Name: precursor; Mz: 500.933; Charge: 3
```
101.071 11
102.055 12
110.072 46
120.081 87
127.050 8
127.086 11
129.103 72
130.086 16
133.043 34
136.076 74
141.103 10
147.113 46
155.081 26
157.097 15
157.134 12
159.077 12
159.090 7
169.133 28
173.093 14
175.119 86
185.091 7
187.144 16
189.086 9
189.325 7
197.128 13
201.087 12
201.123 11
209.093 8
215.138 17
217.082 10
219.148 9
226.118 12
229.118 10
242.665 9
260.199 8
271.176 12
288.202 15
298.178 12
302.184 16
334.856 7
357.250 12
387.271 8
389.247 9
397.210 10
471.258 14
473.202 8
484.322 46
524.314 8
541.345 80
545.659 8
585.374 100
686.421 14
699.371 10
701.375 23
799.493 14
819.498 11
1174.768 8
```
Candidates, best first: {"NKDLIDTC(cam)GPVLR": "confident, 99%"}
PTMs: carbamidomethylation on C8; Monoisotopic mass: 1499.7766 Da; Intensity explained: 29%; Taxon: Phaeodactylum tricornutum; Stretches of unproven order: N1-L4, I5-D6
Ions assigned: 175.119 is y1, 288.202 is y2, 387.271 is y3, 484.322 is y4, 242.665 is y4²⁺, 541.345 is y5, 271.176 is y5²⁺, 701.375 is y6, 471.258 is b4, 699.371 is b6, 524.314 is y5-NH3, 226.118 is b2-NH3, 133.043 is imm. C(cam)

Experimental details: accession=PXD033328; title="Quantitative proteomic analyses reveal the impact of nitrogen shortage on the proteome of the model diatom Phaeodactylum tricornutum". The sample was prepared from Phaeodactylum tricornutum. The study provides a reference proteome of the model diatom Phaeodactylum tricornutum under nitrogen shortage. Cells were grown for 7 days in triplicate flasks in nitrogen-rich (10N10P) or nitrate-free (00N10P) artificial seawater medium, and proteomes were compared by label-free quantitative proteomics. Sample details: strain: Pt1 CCMP2561; material: cells; time: 7 days. The proteins were cleaved with trypsin. Peptides were fragmented with HCD and the spectra were recorded on Q Exactive HF.